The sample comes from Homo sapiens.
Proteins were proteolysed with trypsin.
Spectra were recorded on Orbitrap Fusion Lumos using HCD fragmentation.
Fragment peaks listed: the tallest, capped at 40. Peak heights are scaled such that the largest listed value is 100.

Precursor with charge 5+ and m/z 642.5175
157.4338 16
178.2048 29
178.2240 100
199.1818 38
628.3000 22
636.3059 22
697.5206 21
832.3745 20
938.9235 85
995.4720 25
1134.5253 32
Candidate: IILNSHSPAGSAAISQQDFHPK[GG]C[Carbamidomethyl]STANSR, probability 60%
Observed mass: 3207.551 Da
Assignments:
199.1818	a2
636.3059	y10²⁺
938.9235	y15²⁺
995.4720	y16²⁺
1134.5253	y9